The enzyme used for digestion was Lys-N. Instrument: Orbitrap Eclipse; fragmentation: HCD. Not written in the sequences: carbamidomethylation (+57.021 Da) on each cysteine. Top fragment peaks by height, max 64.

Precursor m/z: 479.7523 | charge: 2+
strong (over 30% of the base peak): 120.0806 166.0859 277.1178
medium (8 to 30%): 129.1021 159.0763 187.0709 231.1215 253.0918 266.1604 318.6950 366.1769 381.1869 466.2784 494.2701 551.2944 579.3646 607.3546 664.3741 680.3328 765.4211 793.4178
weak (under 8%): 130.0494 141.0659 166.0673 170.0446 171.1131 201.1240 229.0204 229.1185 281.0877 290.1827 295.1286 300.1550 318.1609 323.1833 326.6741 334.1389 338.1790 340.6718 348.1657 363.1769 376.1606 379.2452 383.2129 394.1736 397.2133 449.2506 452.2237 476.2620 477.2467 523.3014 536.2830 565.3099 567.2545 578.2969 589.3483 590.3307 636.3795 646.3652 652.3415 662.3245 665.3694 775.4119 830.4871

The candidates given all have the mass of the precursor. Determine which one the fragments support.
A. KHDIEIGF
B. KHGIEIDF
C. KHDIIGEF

KHDIIGEF, labeled C. b and y ion matches: 6 for A, 6 for B and 9 for C.

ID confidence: secure, 99%
Explained peaks: 120.08 [imm F], 159.08 [int. GE-CO], 166.09 [y1], 171.11 [int. IG], 187.07 [int. GE], 201.12 [int. DI-CO], 229.12 [int. DI], 253.09 [int. HD], 266.16 [b2], 277.12 [y2-H2O], 295.13 [y2], 300.16 [int. IGE], 334.14 [y3-H2O], 363.18 [b3-H2O], 366.18 [int. HDI], 381.19 [b3], 397.21 [b7^2], 466.28 [a4], 476.26 [b4-H2O], 477.25 [b4-NH3], 494.27 [b4], 589.35 [b5-H2O], 590.33 [b5-NH3], 607.35 [b5], 636.38 [a6], 646.37 [b6-H2O], 664.37 [b6], 765.42 [a7], 775.41 [b7-H2O], 793.42 [b7]